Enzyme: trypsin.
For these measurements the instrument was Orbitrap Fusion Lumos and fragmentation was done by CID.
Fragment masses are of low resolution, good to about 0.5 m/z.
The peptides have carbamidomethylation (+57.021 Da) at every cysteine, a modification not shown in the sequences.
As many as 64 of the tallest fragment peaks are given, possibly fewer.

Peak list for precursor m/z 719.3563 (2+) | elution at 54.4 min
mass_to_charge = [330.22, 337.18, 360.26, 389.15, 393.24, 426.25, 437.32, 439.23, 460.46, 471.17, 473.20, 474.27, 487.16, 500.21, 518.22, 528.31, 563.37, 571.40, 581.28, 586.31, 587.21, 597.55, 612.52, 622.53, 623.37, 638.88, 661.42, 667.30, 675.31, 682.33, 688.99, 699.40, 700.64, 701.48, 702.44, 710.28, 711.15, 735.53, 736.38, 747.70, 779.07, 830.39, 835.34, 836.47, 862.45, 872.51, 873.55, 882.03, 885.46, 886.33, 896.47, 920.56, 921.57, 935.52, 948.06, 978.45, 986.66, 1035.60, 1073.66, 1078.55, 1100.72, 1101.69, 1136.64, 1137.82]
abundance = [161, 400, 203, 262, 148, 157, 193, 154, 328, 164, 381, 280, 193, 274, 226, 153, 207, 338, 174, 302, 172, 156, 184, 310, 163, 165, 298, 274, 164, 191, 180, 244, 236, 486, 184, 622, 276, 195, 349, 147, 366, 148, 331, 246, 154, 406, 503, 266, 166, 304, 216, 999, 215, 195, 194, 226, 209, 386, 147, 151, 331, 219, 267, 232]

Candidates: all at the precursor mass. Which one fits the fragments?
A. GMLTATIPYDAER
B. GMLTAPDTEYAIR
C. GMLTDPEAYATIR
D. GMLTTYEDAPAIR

C, which is GMLTDPEAYATIR. For the b and y ions, the match counts are 5 for A, 5 for B, 8 for C and 4 for D.

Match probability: 99%
Explained peaks:
ion	m/z
y4	460.46
b5-H2O	500.21
b5	518.22
y5	623.37
precursor-H2O++	710.28
y8	920.56
y8 M+1	921.57
b9	978.45
y9	1035.60
y10	1136.64
y10 M+1	1137.82